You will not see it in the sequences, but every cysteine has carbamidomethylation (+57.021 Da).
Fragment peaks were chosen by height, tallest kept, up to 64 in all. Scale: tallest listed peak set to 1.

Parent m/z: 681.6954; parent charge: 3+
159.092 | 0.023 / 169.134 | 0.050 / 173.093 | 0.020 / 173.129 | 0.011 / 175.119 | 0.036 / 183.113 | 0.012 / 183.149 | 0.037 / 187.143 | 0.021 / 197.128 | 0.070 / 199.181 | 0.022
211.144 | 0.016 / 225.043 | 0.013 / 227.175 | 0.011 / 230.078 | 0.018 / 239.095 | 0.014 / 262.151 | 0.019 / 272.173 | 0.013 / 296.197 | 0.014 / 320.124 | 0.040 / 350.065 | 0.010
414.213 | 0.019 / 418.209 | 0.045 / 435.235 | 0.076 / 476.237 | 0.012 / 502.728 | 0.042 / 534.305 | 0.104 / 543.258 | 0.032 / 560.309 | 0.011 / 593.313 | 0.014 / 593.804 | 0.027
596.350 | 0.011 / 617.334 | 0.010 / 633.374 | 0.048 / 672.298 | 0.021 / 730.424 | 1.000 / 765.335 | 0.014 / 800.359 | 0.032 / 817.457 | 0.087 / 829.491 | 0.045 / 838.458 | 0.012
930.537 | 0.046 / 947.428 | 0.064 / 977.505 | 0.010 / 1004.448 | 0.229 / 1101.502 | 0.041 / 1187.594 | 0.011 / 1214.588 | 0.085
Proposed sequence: LYHEEQFGPLVPVVPYR [99%]
Elemental formula: C98H143N23O25 | Theoretical neutral mass: 2042.0625 Da | Error: +0.9 ppm | Share of listed intensity explained: 80% | Neutral mass: 2042.064 Da
Identified fragments:
169.134 → internal-VP-CO
175.119 → y1+
183.149 → internal-PL-CO
197.128 → internal-VP
211.144 → internal-PL
296.197 → internal-VPV
414.213 → b3+
418.209 → y3-NH3+
435.235 → y3+
502.728 → b8++
534.305 → y4+
543.258 → b4+
633.374 → y5+
672.298 → b5+
730.424 → y6+
800.359 → b6+
829.491 → y7+
947.428 → b7+
1004.448 → b8+
1101.502 → b9+
1214.588 → b10+

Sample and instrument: The biological source of the sample is Pseudomonas aeruginosa BWHPSA046. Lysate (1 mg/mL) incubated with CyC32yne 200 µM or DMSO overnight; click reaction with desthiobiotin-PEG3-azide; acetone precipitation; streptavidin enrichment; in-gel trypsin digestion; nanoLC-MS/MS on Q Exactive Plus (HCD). For digestion, trypsin was used. Data acquired on Q Exactive Plus. Note that fragments of known charge are reported as if singly charged.